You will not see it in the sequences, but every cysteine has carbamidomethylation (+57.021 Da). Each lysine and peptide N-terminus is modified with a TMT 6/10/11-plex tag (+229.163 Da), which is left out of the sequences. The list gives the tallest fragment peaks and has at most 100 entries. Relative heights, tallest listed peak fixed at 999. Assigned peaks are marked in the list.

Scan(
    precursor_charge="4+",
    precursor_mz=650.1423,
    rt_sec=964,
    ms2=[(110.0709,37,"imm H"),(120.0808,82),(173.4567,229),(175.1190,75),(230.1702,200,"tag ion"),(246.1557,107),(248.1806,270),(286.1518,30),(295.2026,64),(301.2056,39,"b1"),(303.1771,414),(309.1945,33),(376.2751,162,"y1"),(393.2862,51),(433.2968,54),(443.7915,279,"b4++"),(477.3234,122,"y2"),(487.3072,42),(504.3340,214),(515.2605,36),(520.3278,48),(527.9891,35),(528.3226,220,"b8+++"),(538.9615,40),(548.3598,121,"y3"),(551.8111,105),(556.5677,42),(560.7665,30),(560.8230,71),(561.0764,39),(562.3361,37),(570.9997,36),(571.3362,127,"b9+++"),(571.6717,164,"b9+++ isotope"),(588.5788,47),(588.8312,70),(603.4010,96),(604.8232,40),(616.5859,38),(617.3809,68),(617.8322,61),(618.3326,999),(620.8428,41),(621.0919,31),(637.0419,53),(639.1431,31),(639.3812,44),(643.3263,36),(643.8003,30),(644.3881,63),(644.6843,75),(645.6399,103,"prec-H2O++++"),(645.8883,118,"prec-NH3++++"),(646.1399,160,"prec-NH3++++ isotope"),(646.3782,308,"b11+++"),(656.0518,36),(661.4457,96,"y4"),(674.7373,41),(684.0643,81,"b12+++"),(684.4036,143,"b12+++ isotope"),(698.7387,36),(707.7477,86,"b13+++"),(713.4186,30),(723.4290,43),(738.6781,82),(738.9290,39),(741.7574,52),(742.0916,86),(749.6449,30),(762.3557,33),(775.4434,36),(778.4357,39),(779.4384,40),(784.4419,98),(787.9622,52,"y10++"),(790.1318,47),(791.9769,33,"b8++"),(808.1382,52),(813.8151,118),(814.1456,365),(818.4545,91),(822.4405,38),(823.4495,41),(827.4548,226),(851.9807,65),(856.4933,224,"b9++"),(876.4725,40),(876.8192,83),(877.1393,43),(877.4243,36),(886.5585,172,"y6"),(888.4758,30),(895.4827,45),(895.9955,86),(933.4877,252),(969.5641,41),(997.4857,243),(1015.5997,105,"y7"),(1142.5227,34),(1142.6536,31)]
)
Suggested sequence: AIKDHSKDEPQLATK, probability 99%
Mods: only the fixed ones; Molecular formula: C104[13C]16H201N25[15N]4O33; Intensity explained: 32%; Bonds covered: 9 of 14; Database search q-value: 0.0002; Protein match: Uncharacterized protein C1orf185 (C1orf185, Q5T7R7); Taxon: Homo sapiens; Measured neutral mass: 2596.540 Da

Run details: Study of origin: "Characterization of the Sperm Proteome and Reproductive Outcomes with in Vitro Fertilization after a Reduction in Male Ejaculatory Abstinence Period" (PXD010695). The analysed material came from Homo sapiens. Protease for the digest: trypsin. Acquisition: HCD on Orbitrap Fusion.